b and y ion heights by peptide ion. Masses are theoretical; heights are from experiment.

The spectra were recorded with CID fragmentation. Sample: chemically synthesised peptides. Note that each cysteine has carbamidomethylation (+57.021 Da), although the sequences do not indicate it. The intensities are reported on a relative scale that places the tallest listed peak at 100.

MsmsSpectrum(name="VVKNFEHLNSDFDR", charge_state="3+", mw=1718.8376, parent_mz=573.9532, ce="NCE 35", mz=np.array([175.119, 199.144, 427.730, 433.704, 437.214, 441.282, 484.272, 502.233, 541.293, 552.241, 566.755, 639.273, 640.289, 642.323, 697.310, 717.393, 753.316, 761.358, 773.370, 810.892, 854.452, 866.400]), intensity=np.array([4, 3, 17, 3, 9, 3, 10, 22, 21, 6, 3, 9, 13, 12, 50, 5, 33, 100, 20, 10, 2, 8]), ion=["y1", "b2", "b7^2+", "y7^2+", "y3", "b4", "b8^2+", "y8^2+", "b9^2+", "y4", "y9^2+", "y5", "y10^2+", "b11^2+", "y11^2+", "b6", "y6", "y12^2+", "b13^2+", "y13^2+", "b7", "y7"])

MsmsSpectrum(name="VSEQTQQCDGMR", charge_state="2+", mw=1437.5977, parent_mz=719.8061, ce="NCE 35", mz=np.array([306.159, 316.150, 363.181, 444.209, 447.681, 478.208, 498.205, 545.257, 562.235, 626.756, 638.238, 670.272, 673.315, 766.297, 801.374, 894.356, 961.404, 995.403, 1076.431, 1123.462, 1133.453, 1252.505, 1264.493]), intensity=np.array([4, 4, 23, 17, 2, 27, 6, 16, 16, 34, 70, 24, 26, 100, 21, 49, 8, 75, 23, 21, 1, 3, 15]), ion=["y2", "b3", "y3", "b4", "y7^2+", "y4", "y8^2+", "b5", "y9^2+", "y10^2+", "y5", "y11^2+", "b6", "y6", "b7", "y7", "b8", "y8", "b9", "y9", "b10", "y10", "b11"])

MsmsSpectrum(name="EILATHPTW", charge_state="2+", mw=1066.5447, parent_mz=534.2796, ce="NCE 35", mz=np.array([205.097, 243.134, 306.145, 356.218, 381.711, 403.198, 413.216, 427.255, 432.235, 469.758, 528.303, 540.257, 641.304, 665.362, 712.341, 825.425, 863.462]), intensity=np.array([26, 22, 3, 9, 6, 35, 90, 5, 4, 1, 1, 11, 100, 8, 100, 68, 11]), ion=["y1", "b2", "y2", "b3", "b7^2+", "y3", "y7^2+", "b4", "b8^2+", "y8^2+", "b5", "y4", "y5", "b6", "y6", "y7", "b8"])

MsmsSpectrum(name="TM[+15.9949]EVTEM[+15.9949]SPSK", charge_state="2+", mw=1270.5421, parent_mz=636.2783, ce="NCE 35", mz=np.array([234.145, 249.090, 331.198, 378.133, 418.230, 477.201, 565.265, 578.249, 585.755, 694.308, 707.292, 795.355, 854.327, 894.424, 941.359, 1023.466, 1125.444]), intensity=np.array([2, 26, 11, 25, 20, 36, 16, 8, 12, 25, 4, 100, 7, 41, 7, 94, 2]), ion=["y2", "b2", "y3", "b3", "y4", "b4", "y5", "b5", "y10^2+", "y6", "b6", "y7", "b7", "y8", "b8", "y9", "b10"])

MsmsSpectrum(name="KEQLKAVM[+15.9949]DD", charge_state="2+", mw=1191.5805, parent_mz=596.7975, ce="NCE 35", mz=np.array([249.072, 258.145, 386.203, 396.107, 399.248, 468.229, 472.765, 495.176, 499.287, 530.279, 532.750, 566.213, 627.382, 694.308, 698.420, 797.488, 807.392, 935.450, 1064.493]), intensity=np.array([2, 5, 5, 32, 5, 2, 10, 10, 18, 100, 5, 30, 32, 20, 15, 35, 20, 18, 35]), ion=["y2", "b2", "b3", "y3", "b7^2+", "y8^2+", "b8^2+", "y4", "b4", "b9^2+", "y9^2+", "y5", "b5", "y6", "b6", "b7", "y7", "y8", "y9"])

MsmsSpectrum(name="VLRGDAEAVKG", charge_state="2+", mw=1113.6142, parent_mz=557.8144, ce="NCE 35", mz=np.array([204.134, 303.203, 369.261, 371.198, 374.240, 406.717, 426.282, 456.251, 503.282, 508.280, 520.298, 541.309, 574.320, 612.346, 741.389, 812.426, 911.495]), intensity=np.array([12, 4, 1, 2, 6, 6, 2, 4, 4, 2, 9, 19, 8, 2, 11, 26, 100]), ion=["y2", "y3", "b3", "b7^2+", "y4", "b8^2+", "b4", "b9^2+", "y5", "y10^2+", "b10^2+", "b5", "y6", "b6", "b7", "b8", "b9"])

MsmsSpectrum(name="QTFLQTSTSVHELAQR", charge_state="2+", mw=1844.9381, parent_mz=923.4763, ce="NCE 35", mz=np.array([303.178, 374.215, 377.182, 487.299, 490.266, 520.778, 564.294, 614.818, 616.341, 618.325, 678.847, 680.331, 719.372, 735.389, 736.873, 753.400, 772.391, 806.404, 808.923, 836.420, 852.469, 859.447, 907.452, 939.501, 994.484, 1040.548, 1093.552, 1127.580, 1228.628, 1230.611, 1356.687, 1359.654, 1469.771, 1472.738, 1543.775, 1671.834]), intensity=np.array([5, 13, 8, 31, 10, 5, 5, 8, 41, 10, 13, 5, 5, 13, 5, 100, 5, 3, 46, 8, 26, 26, 23, 41, 5, 33, 5, 54, 97, 21, 41, 18, 13, 15, 8, 10]), ion=["y2", "y3", "b3", "y4", "b4", "y9^2+", "y10^2+", "y11^2+", "y5", "b5", "y12^2+", "b12^2+", "b6", "y13^2+", "b13^2+", "y6", "b14^2+", "b7", "y14^2+", "b15^2+", "y7", "y15^2+", "b8", "y8", "b9", "y9", "b10", "y10", "y11", "b11", "y12", "b12", "y13", "b13", "b14", "b15"])